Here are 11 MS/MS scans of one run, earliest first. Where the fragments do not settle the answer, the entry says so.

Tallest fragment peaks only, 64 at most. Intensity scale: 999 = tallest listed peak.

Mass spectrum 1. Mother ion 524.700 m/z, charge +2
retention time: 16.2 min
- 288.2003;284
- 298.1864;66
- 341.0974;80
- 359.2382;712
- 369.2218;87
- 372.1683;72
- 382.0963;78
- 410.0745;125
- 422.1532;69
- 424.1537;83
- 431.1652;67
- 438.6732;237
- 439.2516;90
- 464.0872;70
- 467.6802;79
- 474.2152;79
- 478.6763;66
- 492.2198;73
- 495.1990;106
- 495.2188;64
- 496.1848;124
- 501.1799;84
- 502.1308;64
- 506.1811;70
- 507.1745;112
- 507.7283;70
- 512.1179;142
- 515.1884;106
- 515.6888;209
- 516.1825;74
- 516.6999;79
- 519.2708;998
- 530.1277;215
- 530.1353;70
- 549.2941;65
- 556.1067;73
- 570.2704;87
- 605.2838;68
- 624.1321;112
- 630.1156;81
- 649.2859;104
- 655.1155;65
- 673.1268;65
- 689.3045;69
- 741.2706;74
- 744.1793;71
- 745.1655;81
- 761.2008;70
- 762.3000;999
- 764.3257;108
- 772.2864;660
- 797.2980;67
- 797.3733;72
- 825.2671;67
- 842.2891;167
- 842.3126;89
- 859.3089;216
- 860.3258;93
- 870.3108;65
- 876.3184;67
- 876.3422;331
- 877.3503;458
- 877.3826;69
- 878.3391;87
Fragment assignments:
288.2003 → y(2)
359.2382 → y(3)
519.2708 → y(4)
762.3000 → y(5)
876.3422 → y(6)
438.6732 → y(6)^2
496.1848 → y(7)^2
530.1277 → b(4)
761.2008 → b(6)
859.3089 → y(6)-NH3
512.1179 → b(4)-H2O
673.1268 → b(5)-NH3
744.1793 → b(6)-NH3
502.1308 → a(4)
515.6888 → parent-H2O^2
516.1825 → parent-NH3^2
Putative peptide: GDNY[Phospho]C[Carbamidomethyl]ALR
Assignment confidence: confident
Also possible: none close
Chemical formula: C39H62N13O17PS; Measured neutral mass: 1047.385 Da

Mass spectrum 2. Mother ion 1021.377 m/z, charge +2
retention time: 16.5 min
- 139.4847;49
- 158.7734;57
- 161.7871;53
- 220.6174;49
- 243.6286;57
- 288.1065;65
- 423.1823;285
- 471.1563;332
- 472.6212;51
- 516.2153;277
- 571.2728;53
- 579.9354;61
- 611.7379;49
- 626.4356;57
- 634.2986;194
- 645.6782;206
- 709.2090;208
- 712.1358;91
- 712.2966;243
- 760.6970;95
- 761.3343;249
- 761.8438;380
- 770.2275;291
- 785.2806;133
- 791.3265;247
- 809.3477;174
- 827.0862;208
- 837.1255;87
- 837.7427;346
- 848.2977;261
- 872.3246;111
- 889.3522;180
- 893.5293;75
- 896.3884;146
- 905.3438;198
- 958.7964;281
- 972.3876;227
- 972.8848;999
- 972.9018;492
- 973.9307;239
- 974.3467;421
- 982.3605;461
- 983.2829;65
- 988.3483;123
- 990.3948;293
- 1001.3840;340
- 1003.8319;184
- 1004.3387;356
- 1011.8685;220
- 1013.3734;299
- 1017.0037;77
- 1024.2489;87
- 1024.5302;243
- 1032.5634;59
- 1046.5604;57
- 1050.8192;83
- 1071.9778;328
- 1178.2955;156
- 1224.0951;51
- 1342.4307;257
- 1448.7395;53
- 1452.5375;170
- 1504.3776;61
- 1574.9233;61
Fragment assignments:
471.1563 → y(3)
785.2806 → y(7)
872.3246 → y(8)
423.1823 → b(4)
889.3522 → y(9)-H3PO4
791.3265 → b(7)-NH3
972.3876 → parent-H3PO4^2
Putative peptide: TSFSQEQSC[Carbamidomethyl]DSAGEGS[Phospho]ER
Assignment confidence: fairly confident
Also possible: none close
Chemical formula: C75H117N24O39PS; Measured neutral mass: 2040.739 Da

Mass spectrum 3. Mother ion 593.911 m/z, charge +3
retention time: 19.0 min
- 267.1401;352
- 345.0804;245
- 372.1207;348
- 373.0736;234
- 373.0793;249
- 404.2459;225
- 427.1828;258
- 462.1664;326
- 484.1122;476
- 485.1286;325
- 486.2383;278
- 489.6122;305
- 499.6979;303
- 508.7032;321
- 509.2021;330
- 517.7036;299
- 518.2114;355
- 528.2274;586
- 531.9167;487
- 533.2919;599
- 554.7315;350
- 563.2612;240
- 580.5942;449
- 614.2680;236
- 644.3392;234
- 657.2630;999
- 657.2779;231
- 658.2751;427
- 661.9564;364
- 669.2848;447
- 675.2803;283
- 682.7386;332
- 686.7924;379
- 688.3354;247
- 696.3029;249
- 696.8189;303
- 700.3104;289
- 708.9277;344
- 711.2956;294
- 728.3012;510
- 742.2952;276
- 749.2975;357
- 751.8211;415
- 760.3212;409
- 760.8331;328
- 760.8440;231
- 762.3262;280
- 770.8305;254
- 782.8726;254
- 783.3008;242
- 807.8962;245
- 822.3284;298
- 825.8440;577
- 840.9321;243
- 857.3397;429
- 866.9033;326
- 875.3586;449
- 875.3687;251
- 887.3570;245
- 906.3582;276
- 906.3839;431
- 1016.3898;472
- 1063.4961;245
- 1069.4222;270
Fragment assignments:
404.2459 → y(4)
533.2919 → y(5)
517.7036 → y(8)^2
760.3212 → y(12)^2
825.8440 → y(13)^2
675.2803 → b(5)
875.3586 → b(7)
887.3570 → y(7)-H2O
1016.3898 → y(8)-H2O
508.7032 → y(8)-H2O^2
509.2021 → y(8)-NH3^2
686.7924 → y(11)-H2O^2
372.1207 → b(3)-H2O
528.2274 → b(4)-H2O
657.2630 → b(5)-H2O
728.3012 → b(6)-H2O
857.3397 → b(7)-H2O
Putative peptide: EMEREAEY[Phospho]EESVAK
Assignment confidence: confident
Also possible: none close
Chemical formula: C70H111N18O32PS; Measured neutral mass: 1778.711 Da

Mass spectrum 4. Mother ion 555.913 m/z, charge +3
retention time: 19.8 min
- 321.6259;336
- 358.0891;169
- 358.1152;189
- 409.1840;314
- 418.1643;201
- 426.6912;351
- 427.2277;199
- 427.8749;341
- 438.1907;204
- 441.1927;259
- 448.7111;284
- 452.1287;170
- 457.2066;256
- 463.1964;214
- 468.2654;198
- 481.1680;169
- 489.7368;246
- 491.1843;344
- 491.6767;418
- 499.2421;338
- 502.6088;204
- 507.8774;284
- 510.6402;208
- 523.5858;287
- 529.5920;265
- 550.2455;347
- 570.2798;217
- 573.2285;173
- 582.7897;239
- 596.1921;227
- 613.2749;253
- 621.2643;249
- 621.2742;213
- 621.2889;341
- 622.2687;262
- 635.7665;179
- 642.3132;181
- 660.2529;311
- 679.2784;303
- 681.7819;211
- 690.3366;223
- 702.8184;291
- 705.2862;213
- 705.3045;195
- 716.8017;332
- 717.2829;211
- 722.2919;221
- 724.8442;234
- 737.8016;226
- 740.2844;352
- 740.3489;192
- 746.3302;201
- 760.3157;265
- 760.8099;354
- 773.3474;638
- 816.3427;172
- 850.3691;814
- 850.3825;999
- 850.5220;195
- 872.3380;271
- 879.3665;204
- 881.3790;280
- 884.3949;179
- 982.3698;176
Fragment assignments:
850.3691 → y(6)
489.7368 → y(7)^2
452.1287 → b(3)
816.3427 → b(6)
457.2066 → b(7)^2
716.8017 → b(10)^2
760.3157 → b(11)^2
550.2455 → parent-NH3^3
Putative peptide: HAY[Phospho]VHKPY[Phospho]LYSK
Assignment confidence: tentative
Also possible: HAY[Phospho]VHKPYLY[Phospho]SK [tentative]
The fragments leave the site open.
Measured neutral mass: 1664.717 Da

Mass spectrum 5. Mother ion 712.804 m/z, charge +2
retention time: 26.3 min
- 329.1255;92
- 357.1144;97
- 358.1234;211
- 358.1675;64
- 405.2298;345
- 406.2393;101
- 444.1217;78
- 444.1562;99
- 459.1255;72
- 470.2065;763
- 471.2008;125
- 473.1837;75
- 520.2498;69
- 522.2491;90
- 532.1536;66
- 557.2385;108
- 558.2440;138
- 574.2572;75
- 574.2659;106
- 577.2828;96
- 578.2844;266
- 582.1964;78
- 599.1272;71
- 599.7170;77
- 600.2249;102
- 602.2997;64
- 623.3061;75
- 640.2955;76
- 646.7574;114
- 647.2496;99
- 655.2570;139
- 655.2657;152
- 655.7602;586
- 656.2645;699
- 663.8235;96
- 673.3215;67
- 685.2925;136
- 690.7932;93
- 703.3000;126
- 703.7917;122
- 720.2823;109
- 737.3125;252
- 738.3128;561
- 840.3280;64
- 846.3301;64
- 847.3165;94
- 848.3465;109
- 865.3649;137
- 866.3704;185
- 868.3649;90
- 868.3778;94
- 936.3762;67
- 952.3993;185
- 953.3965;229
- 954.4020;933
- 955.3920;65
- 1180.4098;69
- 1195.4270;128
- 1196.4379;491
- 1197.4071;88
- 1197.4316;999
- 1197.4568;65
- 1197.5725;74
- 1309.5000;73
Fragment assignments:
868.3649 → y(7)
955.3920 → y(8)
470.2065 → b(4)
557.2385 → b(5)
663.8235 → parent-H3PO4^2
703.7917 → parent-H2O^2
Putative peptide: M[Oxidation]PQPSSGRES[Phospho]PR
Assignment confidence: tentative
Also possible: M[Oxidation]PQPSS[Phospho]GRESPR [doubtful]
The fragments leave the site open.
Measured neutral mass: 1423.593 Da

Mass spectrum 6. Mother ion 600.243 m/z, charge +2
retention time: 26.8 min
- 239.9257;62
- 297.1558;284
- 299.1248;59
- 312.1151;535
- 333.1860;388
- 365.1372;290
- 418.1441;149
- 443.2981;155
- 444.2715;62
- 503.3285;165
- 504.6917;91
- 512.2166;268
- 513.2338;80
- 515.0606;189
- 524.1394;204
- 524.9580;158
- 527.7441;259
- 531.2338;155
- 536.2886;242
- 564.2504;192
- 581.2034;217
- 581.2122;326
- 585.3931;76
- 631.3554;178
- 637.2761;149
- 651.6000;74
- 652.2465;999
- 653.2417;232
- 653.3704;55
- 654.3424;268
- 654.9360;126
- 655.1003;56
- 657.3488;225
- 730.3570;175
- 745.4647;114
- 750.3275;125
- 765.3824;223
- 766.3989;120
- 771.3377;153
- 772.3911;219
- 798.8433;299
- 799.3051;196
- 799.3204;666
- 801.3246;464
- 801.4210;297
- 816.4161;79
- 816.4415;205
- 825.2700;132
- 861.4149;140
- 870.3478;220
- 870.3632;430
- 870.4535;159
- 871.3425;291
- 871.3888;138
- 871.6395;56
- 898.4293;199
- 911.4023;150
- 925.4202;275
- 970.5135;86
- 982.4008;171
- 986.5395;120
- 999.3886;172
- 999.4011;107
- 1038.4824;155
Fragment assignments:
418.1441 → y(2)
581.2122 → y(3)
652.2465 → y(4)
799.3204 → y(5)
870.3478 → y(6)
999.4011 → y(7)
312.1151 → b(3)-H2O
Putative peptide: EAEAFAYY[Phospho]R
Assignment confidence: fairly confident
Also possible: EAEAFAY[Phospho]YR [doubtful]
The fragments leave the site open.
Chemical formula: C52H71N12O19P; Measured neutral mass: 1198.471 Da

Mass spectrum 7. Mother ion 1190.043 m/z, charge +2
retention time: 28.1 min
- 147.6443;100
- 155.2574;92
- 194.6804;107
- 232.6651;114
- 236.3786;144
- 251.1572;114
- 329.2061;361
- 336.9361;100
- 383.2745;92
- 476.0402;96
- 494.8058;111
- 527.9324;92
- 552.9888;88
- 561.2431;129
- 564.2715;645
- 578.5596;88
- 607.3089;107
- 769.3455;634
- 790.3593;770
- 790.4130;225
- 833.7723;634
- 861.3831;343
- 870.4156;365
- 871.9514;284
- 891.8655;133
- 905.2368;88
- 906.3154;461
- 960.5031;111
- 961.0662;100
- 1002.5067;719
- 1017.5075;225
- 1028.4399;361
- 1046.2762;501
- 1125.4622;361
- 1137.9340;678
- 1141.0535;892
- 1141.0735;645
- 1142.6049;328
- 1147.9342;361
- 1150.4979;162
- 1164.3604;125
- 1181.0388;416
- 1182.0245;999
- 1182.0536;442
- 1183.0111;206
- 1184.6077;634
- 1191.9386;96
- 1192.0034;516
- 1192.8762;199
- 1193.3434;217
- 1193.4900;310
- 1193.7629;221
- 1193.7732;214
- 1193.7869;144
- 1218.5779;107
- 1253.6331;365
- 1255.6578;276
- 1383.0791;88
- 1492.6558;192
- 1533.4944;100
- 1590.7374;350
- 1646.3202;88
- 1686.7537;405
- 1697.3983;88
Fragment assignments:
564.2715 → y(5)
790.3593 → y(7)
1002.5067 → y(9)
1255.6578 → y(12)
769.3455 → b(7)
1686.7537 → b(16)
1492.6558 → y(14)-NH3
1141.0535 → parent-H3PO4^2
1181.0388 → parent-H2O^2
Putative peptide: NDHLTSTTSS[Phospho]PGVIVPESSENK
Assignment confidence: tentative
Also possible: NDHLTSTTS[Phospho]SPGVIVPESSENK [doubtful]; NDHLTSTT[Phospho]SSPGVIVPESSENK [doubtful]
The fragments leave the site open.
Measured neutral mass: 2378.071 Da

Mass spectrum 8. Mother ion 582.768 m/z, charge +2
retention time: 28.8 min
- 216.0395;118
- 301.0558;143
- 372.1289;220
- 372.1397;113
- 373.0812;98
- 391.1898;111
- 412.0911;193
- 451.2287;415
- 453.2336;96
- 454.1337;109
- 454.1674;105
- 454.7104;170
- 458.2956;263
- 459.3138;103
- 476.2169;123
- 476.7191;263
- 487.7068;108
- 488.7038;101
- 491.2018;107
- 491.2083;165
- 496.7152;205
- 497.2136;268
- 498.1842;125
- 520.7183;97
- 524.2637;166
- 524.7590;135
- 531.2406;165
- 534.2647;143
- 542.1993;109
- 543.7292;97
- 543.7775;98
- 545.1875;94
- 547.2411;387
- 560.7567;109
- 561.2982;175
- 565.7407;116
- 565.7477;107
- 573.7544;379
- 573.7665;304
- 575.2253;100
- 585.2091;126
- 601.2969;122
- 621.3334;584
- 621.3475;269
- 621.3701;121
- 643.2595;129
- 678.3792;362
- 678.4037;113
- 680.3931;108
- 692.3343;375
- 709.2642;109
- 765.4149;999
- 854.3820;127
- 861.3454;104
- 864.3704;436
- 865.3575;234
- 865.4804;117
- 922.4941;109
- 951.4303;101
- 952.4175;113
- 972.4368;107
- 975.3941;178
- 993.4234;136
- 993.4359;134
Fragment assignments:
458.2956 → y(4)
621.3701 → y(5)
678.3792 → y(6)
765.4149 → y(7)
301.0558 → b(2)
216.0395 → a(1)
372.1289 → a(3)
573.7665 → parent-H2O^2
Putative peptide: Y[Phospho]GVSGYPTLK
Assignment confidence: fairly confident
Also possible: none close
Chemical formula: C51H78N11O18P; Measured neutral mass: 1163.521 Da

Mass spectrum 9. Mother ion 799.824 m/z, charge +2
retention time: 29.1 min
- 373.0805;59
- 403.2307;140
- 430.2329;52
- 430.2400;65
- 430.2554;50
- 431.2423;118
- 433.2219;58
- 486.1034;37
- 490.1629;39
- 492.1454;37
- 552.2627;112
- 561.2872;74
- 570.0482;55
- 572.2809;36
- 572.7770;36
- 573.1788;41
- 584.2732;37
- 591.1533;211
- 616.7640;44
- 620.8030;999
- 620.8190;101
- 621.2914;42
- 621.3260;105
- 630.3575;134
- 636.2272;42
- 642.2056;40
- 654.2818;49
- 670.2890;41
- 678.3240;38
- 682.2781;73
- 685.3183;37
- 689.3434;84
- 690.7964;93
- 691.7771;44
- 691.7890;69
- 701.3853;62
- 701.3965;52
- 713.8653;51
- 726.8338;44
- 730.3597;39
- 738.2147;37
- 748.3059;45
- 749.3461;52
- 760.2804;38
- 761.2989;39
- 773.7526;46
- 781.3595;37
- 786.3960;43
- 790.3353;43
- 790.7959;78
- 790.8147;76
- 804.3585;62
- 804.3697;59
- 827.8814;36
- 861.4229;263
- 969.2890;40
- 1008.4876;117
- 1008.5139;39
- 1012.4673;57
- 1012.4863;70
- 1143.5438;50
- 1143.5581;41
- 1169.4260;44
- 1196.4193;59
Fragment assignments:
403.2307 → y(3)
630.3575 → y(5)
701.3965 → y(6)
861.4229 → y(7)
1008.4876 → y(8)
690.7964 → y(10)^2
591.1533 → b(4)
738.2147 → b(5)
969.2890 → b(7)
1196.4193 → b(9)
682.2781 → y(10)-NH3^2
790.8147 → parent-H2O^2
Putative peptide: SMEY[Phospho]FC[Carbamidomethyl]AQVQQK
Assignment confidence: confident
Also possible: none close
Chemical formula: C65H100N17O24PS2; Measured neutral mass: 1597.633 Da

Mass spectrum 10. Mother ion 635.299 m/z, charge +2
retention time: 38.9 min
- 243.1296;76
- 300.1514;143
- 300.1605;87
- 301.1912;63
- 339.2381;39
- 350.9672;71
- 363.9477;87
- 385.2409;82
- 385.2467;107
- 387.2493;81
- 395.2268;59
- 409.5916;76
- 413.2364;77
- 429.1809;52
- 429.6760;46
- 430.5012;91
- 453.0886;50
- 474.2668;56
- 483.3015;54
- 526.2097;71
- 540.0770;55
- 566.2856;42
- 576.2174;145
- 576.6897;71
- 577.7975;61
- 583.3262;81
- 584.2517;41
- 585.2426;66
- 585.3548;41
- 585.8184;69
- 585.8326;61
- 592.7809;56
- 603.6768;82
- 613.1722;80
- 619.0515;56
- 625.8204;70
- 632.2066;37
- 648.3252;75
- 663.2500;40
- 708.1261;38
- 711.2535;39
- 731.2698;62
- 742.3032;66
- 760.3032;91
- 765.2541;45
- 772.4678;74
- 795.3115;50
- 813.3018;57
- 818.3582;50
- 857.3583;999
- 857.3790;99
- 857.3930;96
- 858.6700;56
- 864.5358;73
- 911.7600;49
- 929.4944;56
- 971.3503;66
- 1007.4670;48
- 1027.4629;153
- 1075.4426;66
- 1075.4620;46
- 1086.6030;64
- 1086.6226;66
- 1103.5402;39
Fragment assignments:
576.2174 → y(3)
663.2500 → y(4)
760.3032 → y(5)
857.3583 → y(6)
429.1809 → y(6)^2
1027.4629 → y(8)
243.1296 → b(2)
300.1514 → b(3)
413.2364 → b(4)
395.2268 → b(4)-H2O
385.2409 → a(4)
711.2535 → int PPSWY[Phospho]
Putative peptide: LEGLPPSWY[Phospho]K
Assignment confidence: confident
Also possible: none close
Chemical formula: C58H85N12O18P; Measured neutral mass: 1268.583 Da

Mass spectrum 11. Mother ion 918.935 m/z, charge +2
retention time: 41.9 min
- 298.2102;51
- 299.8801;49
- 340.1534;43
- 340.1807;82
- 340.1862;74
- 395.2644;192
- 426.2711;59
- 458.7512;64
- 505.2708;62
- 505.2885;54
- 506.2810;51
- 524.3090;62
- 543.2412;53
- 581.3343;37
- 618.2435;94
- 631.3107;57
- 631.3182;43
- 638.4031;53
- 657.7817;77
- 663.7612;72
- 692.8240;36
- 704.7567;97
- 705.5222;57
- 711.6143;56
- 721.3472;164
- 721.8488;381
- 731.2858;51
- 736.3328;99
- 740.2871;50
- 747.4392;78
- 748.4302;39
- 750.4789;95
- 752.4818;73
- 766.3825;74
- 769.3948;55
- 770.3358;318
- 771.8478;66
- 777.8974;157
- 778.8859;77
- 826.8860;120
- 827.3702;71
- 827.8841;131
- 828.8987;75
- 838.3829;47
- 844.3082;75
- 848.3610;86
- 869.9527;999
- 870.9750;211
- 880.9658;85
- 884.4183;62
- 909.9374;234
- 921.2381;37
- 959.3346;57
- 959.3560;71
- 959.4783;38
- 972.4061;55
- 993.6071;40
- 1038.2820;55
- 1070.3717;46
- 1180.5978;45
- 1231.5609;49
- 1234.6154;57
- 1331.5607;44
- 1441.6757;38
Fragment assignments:
505.2708 → y(4)
844.3082 → y(7)
959.3560 → y(8)
770.3358 → y(13)^2
826.8860 → y(14)^2
298.2102 → b(3)
395.2644 → b(4)
750.4789 → b(7)
631.3182 → y(6)-H3PO4
1070.3717 → y(9)-NH3
1231.5609 → y(11)-H3PO4
1441.6757 → y(13)-H3PO4
721.3472 → y(13)-H3PO4^2
777.8974 → y(14)-H3PO4^2
1234.6154 → b(12)-H3PO4
869.9527 → parent-H3PO4^2
909.9374 → parent-H2O^2
340.1862 → int PLE
Putative peptide: ALLPLELQDDGS[Phospho]DSRK
Assignment confidence: leaning
Also possible: ALLPLELQDDGSDS[Phospho]RK [doubtful]
The fragments leave the site open.
Measured neutral mass: 1835.855 Da

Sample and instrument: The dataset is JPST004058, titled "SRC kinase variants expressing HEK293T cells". The material is from Homo sapiens. Sample details: strain: HEK293T; material: cell lysate; extract: TiO2 phosphopeptide enrichment. Proteins were cut into peptides with trypsin.